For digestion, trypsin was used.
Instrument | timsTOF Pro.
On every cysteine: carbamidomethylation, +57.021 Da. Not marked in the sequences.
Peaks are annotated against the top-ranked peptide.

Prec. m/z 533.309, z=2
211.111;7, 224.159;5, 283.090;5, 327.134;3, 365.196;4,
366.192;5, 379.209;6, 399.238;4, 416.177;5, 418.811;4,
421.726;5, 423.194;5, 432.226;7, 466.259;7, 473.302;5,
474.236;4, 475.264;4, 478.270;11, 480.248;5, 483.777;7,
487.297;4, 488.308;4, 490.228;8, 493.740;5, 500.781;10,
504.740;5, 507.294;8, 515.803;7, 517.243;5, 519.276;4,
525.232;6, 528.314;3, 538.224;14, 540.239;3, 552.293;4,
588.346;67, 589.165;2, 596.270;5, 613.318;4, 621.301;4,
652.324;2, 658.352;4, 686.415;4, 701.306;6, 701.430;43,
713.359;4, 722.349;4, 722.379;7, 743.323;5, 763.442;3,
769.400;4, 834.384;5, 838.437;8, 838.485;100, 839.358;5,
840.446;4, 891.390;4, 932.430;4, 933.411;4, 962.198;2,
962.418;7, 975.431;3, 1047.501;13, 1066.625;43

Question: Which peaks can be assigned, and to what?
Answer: b2-NH3 211.111; b3 365.196; internal QHI 379.209; y3-NH3 399.238; y8-NH3 2+ 475.264; b4 478.270; y8 2+ 483.777; y4 487.297; y5 588.346; y6 701.430; b7 763.442; y7 838.485

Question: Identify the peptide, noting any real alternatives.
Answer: VQHITAIQR (prob. 0.99)

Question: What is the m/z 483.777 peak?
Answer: That peak, m/z 483.777, is y8 2+: the last 8 residues (QHITAIQR), charge 2+.

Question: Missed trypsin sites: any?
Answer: None.

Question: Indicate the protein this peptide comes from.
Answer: DNA mismatch repair protein MutS (mutS, A5FJ63), residues 253 to 261.

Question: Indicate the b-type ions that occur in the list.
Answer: b3, b4 and b7.